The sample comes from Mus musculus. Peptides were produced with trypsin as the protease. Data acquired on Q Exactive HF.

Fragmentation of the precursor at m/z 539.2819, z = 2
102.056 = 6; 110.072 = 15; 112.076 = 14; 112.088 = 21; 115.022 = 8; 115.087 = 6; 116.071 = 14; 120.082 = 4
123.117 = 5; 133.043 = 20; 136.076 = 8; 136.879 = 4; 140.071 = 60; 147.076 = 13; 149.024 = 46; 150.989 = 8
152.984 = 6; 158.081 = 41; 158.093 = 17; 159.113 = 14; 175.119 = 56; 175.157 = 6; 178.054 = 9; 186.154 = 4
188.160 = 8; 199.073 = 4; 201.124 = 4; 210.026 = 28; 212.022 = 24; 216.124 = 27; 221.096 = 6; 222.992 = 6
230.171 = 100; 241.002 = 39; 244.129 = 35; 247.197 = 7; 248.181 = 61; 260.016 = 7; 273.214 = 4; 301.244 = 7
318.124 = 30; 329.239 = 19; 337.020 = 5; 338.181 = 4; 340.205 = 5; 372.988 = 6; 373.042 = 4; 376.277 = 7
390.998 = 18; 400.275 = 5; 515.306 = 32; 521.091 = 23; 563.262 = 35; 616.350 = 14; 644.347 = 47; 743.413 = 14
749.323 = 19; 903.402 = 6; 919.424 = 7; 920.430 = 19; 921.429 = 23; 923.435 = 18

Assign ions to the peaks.
230.171 tag ion, 175.119 y1, 644.347 b4, 563.262 y4, 515.306 b3, 318.124 y2-NH3, 112.088 imm. R-NH3, 133.043 imm. C(cam), 749.323 y6, 329.239 b1, 158.093 y1-NH3, 743.413 b5, 616.350 a4, 301.244 a1, 102.056 imm. E, 400.275 b2

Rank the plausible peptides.
* [TMT6plex]-VADEVC[Carbamidomethyl]R: confident

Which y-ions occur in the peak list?
y1, y4 and y6.

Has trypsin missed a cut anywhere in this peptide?
None were missed.

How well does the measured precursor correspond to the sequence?
The m/z should be 539.2816 in theory, so the error is +0.5 ppm.